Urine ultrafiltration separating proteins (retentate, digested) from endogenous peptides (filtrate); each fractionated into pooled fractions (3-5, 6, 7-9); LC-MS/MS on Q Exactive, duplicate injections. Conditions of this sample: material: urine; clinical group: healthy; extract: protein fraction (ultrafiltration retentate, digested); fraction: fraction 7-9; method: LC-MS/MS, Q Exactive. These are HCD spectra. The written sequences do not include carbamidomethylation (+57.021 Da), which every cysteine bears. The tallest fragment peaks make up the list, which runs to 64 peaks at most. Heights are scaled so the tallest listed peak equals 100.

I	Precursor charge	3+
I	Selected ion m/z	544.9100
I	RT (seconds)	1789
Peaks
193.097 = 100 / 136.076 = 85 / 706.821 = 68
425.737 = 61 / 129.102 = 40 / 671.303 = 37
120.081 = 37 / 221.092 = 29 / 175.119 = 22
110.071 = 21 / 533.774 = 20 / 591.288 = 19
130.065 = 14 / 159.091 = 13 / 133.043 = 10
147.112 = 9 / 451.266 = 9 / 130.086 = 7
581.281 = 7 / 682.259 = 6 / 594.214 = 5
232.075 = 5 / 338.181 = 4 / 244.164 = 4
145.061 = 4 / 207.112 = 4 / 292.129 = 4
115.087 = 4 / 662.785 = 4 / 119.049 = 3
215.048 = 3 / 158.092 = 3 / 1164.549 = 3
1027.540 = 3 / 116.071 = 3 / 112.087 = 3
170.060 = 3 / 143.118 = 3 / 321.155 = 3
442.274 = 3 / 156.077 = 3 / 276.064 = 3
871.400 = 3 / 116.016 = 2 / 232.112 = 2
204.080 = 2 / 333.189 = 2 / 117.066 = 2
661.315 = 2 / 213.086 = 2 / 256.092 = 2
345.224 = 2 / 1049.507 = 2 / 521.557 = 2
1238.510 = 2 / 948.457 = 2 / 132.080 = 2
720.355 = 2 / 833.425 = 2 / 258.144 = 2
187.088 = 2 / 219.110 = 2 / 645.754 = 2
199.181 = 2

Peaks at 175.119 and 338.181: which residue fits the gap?
It works out to 163.062, which fits tyrosine (Y) (residue mass 163.063).

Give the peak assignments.
112.087: immonium R-NH3, 133.043: immonium C(cam), 136.076: immonium Y, 158.092: y1-NH3+, 159.091: immonium W, 175.119: y1+, 193.097: a2+, 204.080: int AC-CO, 221.092: b2+, 232.075: int AC, 276.064: int CD, 292.129: b3+, 321.155: y2-NH3+, 338.181: y2+, 425.737: y6++, 533.774: y8++, 581.281: y4+, 591.288: y9++, 662.785: y10-NH3++, 671.303: y10++, 706.821: y11++, 720.355: y5-NH3+, 1049.507: y8-NH3+, 1164.549: y9-NH3+

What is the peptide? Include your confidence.
GYACDTDLRGWYR (confidence 0.99)

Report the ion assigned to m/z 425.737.
It is y6++ at m/z 425.737: the last 6 residues (LRGWYR), charge 2+.

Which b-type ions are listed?
b2 and b3.